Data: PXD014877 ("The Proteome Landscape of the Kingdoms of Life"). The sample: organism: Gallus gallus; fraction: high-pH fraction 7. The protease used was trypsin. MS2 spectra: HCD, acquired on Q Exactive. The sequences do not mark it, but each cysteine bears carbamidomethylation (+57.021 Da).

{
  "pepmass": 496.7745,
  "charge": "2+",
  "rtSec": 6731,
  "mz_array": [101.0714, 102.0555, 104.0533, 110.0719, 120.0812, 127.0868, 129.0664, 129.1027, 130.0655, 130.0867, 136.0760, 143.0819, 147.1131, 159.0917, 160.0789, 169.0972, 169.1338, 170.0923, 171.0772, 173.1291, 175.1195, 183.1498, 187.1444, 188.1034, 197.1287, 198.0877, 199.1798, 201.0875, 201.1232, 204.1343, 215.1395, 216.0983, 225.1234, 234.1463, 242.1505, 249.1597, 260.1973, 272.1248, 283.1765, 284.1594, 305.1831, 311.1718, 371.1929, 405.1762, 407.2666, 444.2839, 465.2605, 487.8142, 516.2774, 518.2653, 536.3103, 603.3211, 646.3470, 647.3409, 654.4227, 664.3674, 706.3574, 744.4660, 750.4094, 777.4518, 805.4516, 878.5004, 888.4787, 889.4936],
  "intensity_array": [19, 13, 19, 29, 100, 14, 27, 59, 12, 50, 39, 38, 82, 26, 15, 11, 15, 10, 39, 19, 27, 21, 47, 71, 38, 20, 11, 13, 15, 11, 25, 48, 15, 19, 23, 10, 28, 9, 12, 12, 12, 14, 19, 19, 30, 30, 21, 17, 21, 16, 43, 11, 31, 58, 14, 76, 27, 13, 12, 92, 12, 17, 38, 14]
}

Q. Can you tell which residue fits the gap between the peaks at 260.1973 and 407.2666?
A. A residue mass of 147.0684, that of phenylalanine (F), matches the observed gap of 147.0693.

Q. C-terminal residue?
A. K = lysine.

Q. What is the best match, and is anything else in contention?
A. NTLQEFLK
Estimated probability: 99%

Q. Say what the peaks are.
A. 147.1131 -> y1 | 260.1973 -> y2 | 407.2666 -> y3 | 536.3103 -> y4 | 664.3674 -> y5 | 777.4518 -> y6 | 878.5004 -> y7 | 216.0983 -> b2 | 129.1027 -> y1-H2O | 130.0867 -> y1-NH3 | 647.3409 -> y5-NH3 | 198.0877 -> b2-H2O | 311.1718 -> b3-H2O | 188.1034 -> a2 | 187.1444 -> internal TL-CO | 197.1287 -> internal TL-H2O | 215.1395 -> internal TL | 242.1505 -> internal LQ | 371.1929 -> internal LQE | 405.1762 -> internal QEF | 518.2653 -> internal LQEF | 101.0714 -> Imm-Q | 102.0555 -> Imm-E | 120.0812 -> Imm-F

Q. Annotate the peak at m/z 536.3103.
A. The signal at m/z 536.3103 corresponds to y4, namely the last 4 residues (EFLK), charge 1+.

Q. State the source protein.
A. SH3 domain-binding glutamic acid-rich-like protein 3 (SH3BGRL3, Q9H299, Homo sapiens), residues 84 to 91 (not unique: other genes encoding it, 3).

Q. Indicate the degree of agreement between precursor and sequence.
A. Calc. m/z 496.7742, error +0.6 ppm.